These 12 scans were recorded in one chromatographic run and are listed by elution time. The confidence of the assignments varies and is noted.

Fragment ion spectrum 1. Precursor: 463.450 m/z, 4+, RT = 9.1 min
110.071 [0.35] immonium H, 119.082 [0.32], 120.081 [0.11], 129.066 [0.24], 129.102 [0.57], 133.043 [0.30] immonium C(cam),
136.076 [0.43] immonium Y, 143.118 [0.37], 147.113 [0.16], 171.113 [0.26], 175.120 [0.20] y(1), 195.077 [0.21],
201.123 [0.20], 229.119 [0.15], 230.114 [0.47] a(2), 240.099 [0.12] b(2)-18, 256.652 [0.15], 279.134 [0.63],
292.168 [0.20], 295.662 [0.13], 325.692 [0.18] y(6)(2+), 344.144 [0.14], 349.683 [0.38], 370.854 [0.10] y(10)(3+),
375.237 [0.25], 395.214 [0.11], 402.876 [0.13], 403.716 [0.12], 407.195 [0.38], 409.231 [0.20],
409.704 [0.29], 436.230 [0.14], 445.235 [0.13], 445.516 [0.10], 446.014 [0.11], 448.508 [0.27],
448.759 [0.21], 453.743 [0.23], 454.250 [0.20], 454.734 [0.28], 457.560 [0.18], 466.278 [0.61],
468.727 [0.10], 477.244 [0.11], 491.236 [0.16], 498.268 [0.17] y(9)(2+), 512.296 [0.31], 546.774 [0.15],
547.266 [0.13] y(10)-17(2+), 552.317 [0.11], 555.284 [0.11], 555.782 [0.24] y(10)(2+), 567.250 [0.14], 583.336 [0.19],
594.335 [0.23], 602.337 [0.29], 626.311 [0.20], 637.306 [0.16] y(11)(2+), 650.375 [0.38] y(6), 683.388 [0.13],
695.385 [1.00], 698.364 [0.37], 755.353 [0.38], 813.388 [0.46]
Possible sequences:
#1 EQC(+57.02)C(+57.02)YN(+0.98)C(+57.02)GKPGHLAR: more likely than not

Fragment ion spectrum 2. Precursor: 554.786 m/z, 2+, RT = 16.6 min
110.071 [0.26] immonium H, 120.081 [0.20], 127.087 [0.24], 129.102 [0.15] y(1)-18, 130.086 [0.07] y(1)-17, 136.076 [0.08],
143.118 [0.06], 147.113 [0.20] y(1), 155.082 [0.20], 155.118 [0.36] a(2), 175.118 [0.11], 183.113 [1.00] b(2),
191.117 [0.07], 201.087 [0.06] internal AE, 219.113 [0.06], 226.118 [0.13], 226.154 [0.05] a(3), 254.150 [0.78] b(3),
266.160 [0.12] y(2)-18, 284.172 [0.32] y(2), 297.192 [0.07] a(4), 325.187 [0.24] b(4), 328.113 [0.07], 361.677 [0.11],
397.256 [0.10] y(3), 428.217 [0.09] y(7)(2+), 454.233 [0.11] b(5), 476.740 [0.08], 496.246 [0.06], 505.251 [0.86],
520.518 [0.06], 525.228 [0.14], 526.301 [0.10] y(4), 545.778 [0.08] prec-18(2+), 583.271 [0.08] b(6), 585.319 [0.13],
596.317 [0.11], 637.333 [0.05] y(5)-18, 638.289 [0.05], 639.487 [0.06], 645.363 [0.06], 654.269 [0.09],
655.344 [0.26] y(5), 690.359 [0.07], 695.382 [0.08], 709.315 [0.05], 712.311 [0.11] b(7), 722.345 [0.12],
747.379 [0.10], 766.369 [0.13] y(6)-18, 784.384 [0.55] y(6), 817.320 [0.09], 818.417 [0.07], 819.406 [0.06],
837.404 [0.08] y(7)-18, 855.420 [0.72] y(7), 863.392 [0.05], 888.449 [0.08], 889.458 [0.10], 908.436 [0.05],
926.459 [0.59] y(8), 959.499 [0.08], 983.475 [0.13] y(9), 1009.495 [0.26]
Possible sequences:
#1 (+26.02)-VGAAEEELHK: more likely than not

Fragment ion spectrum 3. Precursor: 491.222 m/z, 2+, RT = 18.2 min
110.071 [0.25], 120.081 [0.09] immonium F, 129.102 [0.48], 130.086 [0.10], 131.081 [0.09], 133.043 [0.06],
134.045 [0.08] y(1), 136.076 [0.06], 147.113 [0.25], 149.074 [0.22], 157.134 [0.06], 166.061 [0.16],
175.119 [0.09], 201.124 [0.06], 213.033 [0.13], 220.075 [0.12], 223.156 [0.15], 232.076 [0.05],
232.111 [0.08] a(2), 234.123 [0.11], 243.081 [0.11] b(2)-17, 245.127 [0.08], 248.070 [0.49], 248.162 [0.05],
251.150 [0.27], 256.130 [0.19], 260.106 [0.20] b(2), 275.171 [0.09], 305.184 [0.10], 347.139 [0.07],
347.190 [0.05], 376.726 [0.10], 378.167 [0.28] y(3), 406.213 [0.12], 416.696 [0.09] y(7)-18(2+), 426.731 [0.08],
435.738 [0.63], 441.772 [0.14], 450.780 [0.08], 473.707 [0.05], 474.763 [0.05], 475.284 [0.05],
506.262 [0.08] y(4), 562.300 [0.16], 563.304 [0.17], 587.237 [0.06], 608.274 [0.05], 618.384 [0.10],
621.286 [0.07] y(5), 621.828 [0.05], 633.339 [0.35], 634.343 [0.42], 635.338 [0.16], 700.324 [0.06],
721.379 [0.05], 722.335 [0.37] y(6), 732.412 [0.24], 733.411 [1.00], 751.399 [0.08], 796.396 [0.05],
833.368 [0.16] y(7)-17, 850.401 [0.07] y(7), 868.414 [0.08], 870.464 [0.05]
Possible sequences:
#1 MQTDKPFD: almost certain
Cleavages seen: 6 of 7
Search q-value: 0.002
Residues the ladder does not order: P6-F7

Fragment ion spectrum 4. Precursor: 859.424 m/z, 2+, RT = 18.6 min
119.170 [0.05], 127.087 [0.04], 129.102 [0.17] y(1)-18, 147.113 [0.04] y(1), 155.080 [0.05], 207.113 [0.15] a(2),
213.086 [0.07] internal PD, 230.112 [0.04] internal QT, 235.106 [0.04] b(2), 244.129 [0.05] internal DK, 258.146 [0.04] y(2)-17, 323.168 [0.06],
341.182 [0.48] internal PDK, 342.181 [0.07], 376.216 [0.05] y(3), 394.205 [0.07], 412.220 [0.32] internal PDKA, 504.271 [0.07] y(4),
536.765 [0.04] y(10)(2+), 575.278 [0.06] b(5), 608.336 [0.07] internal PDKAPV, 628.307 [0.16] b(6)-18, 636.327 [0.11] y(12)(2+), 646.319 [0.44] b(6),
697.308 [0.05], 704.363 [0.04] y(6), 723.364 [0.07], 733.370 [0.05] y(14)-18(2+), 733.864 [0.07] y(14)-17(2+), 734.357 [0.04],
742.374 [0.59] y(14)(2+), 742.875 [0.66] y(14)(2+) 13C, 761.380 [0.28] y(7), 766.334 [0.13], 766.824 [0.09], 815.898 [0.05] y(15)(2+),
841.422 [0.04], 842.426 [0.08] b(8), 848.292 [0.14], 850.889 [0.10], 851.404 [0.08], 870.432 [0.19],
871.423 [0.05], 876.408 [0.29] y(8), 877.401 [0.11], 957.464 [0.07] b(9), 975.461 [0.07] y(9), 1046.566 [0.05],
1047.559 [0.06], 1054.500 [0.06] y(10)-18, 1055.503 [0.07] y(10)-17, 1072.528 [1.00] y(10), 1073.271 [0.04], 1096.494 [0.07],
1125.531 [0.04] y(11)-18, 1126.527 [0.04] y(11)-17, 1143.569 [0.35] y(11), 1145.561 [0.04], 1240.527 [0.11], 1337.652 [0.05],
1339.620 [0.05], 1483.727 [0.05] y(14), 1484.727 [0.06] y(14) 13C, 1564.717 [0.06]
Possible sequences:
#1 SFPDKAPVN(+0.98)GAEQTQK: almost certain
Cleavages seen: 12 of 15
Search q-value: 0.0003
Residues the ladder does not order: P3-D4, A11-E12, T14-Q15

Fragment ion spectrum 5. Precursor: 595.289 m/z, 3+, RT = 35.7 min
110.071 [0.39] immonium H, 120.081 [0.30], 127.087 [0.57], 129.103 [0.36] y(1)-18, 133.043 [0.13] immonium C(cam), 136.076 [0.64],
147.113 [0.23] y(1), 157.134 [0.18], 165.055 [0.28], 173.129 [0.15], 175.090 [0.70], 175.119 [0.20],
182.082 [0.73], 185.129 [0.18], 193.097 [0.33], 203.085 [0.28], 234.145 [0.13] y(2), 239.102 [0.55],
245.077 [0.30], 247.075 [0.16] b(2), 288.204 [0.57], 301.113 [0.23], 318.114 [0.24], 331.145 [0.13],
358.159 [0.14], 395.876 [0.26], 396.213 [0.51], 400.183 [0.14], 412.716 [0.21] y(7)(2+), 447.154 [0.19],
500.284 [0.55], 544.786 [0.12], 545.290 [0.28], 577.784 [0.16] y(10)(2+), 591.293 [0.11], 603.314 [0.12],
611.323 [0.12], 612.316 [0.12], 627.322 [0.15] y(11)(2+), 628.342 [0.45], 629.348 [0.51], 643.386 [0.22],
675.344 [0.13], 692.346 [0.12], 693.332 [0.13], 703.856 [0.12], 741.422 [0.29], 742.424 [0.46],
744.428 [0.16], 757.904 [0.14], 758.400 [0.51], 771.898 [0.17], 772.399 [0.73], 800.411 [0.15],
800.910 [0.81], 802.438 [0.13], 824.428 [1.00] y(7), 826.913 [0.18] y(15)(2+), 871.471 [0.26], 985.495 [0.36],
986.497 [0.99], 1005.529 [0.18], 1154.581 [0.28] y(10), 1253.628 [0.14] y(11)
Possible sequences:
#1 MN(+0.98)GQVVC(+57.02)AVPHNLESK: highly likely
Cleavages seen: 7 of 15
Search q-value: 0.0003
Residues the ladder does not order: G3-V5, C7-V9, P10-E14

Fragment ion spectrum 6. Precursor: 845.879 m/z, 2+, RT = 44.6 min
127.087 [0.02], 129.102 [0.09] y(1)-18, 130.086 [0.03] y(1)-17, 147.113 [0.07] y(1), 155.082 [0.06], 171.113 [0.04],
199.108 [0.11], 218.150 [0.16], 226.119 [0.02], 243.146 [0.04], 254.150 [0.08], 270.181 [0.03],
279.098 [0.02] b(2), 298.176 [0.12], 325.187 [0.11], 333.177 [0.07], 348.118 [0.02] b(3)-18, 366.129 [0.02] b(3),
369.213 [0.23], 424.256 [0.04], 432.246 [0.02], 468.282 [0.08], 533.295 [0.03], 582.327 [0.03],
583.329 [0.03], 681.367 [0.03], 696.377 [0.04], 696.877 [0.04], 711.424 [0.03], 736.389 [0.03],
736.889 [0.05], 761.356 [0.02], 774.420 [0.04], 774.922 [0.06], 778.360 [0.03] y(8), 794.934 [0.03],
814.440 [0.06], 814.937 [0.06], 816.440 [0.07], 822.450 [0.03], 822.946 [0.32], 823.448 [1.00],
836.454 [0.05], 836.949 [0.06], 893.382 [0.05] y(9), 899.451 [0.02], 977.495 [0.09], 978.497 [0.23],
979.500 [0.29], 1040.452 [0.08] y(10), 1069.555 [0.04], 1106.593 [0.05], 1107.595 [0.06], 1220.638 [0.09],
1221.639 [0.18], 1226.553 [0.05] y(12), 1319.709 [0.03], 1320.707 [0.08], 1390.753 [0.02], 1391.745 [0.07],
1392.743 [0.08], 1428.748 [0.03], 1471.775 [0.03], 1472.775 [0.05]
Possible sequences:
#1 YDSVSVFN(+0.98)GAVSDDSK: highly likely
Cleavages seen: 7 of 15
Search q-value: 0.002
Residues the ladder does not order: Y1-D2, S5-V6, G9-S15

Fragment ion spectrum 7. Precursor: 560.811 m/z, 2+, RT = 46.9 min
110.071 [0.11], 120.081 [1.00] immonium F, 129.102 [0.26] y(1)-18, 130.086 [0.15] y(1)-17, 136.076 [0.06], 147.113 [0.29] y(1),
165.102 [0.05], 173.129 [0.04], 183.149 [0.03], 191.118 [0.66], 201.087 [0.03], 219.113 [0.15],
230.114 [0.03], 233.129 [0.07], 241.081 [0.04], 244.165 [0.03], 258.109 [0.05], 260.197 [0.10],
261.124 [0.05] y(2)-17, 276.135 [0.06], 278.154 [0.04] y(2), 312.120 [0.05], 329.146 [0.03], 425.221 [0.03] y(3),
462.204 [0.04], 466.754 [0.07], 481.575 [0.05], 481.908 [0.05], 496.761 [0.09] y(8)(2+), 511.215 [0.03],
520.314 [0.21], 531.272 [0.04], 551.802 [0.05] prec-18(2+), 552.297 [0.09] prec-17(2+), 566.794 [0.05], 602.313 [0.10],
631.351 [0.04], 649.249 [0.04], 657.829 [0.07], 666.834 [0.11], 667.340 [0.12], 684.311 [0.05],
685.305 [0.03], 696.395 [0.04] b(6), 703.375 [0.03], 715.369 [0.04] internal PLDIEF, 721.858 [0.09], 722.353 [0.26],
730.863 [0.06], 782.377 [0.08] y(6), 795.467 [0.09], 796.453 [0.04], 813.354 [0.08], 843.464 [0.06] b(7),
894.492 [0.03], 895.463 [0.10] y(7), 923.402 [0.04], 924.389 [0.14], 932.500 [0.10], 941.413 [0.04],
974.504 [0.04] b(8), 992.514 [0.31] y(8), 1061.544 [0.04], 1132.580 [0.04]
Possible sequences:
#1 KPLDIEFMK: almost certain
Cleavages seen: 6 of 8
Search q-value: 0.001
Residues the ladder does not order: D4-E6

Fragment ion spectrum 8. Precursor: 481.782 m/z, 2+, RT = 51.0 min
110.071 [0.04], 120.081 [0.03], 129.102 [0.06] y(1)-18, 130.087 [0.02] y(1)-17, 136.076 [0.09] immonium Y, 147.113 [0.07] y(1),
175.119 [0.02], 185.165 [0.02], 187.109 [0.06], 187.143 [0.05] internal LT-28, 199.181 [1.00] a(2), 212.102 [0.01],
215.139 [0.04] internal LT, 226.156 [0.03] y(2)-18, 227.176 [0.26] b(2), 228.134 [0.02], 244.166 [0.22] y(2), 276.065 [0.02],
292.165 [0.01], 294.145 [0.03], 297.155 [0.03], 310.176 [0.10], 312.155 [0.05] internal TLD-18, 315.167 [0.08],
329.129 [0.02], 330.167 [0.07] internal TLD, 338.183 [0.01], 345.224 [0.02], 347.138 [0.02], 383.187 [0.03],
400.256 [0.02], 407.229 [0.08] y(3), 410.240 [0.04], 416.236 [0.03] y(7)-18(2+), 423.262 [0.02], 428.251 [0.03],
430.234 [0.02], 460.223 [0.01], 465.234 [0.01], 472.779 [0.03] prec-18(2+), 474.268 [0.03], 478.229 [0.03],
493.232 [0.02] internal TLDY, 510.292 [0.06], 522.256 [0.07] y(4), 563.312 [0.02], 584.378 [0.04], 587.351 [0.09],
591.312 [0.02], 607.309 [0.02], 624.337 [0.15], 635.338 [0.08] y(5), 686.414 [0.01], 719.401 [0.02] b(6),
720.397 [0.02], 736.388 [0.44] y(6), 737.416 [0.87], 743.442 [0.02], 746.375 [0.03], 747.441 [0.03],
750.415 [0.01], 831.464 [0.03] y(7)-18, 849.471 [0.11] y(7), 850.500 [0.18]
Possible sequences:
#1 LLTLDYPK: almost certain
Cleavages seen: 7 of 7
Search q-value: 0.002
Residues the ladder does not order: none

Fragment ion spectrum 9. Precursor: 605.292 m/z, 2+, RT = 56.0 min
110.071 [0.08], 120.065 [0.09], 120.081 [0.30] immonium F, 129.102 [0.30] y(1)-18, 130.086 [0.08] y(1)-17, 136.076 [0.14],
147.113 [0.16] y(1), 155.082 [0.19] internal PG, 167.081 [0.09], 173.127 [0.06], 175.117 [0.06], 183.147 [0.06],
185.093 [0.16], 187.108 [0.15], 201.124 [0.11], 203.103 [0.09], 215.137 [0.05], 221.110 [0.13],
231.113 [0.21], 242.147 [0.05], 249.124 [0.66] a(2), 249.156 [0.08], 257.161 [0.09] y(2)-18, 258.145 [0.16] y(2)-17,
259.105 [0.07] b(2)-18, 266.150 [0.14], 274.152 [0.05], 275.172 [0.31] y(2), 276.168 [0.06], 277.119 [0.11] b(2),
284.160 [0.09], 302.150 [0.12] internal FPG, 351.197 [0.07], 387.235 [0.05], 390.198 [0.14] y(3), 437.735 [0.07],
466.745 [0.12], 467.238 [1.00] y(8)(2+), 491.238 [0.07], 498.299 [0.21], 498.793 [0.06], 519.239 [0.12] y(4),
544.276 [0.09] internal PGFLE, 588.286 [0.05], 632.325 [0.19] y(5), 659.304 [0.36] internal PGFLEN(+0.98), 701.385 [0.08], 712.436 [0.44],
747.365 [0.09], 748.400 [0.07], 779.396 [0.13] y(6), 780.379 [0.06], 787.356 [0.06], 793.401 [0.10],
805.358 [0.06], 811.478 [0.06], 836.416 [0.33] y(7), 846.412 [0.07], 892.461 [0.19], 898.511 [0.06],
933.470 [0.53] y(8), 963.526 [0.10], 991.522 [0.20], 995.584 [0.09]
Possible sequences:
#1 EFPGFLEN(+0.98)QK: almost certain
Cleavages seen: 8 of 9
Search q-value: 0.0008
Residues the ladder does not order: E1-F2

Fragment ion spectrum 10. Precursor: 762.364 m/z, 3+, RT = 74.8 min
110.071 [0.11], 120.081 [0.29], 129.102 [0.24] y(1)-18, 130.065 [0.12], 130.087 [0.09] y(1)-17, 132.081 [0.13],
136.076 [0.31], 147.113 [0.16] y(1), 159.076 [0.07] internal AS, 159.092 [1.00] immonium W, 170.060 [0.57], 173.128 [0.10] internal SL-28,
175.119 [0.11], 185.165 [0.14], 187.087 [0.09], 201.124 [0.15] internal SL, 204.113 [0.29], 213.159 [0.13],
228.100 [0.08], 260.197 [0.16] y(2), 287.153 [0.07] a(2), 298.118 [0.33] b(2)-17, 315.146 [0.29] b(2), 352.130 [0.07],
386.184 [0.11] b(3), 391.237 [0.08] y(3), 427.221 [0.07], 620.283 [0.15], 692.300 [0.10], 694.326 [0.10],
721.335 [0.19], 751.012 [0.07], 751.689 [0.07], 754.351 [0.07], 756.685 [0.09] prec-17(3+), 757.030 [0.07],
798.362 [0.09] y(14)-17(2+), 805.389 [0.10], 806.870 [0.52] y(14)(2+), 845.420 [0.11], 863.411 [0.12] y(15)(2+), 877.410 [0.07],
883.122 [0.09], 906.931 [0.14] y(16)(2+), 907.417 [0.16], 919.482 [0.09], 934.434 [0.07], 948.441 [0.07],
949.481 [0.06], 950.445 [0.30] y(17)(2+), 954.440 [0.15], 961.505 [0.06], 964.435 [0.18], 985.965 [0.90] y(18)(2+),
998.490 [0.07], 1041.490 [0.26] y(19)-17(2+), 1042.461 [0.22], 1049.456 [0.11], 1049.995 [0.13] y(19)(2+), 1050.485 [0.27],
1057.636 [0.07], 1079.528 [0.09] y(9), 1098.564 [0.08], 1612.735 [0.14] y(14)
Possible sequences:
#1 WQASSLPADDLC(+57.02)TENAIMLK with a sodium ion in place of a proton (+21.982 Da) (unlocalised): highly likely

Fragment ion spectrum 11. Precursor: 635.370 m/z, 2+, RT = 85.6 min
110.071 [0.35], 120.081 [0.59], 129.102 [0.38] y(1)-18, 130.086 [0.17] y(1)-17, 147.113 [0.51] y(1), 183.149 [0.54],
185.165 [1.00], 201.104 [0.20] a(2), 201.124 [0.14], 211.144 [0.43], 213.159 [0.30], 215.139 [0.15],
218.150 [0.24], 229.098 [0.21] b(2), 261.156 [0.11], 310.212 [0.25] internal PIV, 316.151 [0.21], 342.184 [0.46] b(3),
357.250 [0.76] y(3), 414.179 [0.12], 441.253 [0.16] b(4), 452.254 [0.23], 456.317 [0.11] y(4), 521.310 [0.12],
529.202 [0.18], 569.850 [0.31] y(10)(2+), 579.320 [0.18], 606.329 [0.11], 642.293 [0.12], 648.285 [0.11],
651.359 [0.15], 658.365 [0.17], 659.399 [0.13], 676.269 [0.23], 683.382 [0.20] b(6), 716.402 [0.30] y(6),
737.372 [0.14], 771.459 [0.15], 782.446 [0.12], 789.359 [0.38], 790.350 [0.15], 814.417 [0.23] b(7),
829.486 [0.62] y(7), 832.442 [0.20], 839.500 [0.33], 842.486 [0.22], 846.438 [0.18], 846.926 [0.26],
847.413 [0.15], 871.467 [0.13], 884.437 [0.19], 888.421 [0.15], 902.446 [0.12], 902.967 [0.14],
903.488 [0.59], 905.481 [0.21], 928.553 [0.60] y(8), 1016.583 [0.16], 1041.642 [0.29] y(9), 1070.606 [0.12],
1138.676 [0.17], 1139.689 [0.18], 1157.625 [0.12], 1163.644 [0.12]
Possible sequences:
#1 MPIVLEMVPLK: almost certain
Cleavages seen: 9 of 10
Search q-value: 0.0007
Residues the ladder does not order: P9-L10

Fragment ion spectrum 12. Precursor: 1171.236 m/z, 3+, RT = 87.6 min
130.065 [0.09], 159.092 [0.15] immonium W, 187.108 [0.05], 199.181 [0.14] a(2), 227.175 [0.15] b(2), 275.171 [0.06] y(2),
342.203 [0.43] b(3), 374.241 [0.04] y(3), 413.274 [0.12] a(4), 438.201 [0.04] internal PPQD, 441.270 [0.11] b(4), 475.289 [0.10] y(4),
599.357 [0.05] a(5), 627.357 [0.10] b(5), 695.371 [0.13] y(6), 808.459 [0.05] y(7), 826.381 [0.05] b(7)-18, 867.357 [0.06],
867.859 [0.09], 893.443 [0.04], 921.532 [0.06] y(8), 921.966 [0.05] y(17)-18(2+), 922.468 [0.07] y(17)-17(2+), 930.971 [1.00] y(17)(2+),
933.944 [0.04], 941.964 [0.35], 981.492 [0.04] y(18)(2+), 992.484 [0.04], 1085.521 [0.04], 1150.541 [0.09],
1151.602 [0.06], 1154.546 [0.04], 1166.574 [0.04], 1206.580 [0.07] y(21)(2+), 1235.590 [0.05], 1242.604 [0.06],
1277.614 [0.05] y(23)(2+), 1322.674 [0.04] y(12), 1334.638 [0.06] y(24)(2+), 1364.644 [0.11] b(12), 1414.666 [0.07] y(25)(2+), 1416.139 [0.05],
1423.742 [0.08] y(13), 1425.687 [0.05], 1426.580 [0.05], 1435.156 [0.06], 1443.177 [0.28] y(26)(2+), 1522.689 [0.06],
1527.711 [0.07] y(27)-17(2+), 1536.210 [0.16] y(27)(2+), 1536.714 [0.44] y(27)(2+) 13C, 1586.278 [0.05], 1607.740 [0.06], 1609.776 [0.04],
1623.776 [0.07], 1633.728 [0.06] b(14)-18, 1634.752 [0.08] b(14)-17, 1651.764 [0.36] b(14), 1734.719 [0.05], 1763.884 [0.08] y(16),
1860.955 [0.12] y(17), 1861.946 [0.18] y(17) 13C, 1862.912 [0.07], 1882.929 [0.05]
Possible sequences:
#1 LLDVWGC(+57.02)NAALEWTPPQDTGNTELLGYTVQK and a sodium ion in place of a proton (+21.982 Da), position not fixed by the fragments: highly likely

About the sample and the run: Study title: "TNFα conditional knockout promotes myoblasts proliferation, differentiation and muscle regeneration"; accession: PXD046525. Origin (species): Mus musculus. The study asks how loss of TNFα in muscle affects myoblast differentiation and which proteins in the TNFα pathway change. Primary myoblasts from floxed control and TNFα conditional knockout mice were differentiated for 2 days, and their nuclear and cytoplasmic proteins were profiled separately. The protease used was trypsin. MS2 spectra: HCD, acquired on Orbitrap Exploris 480.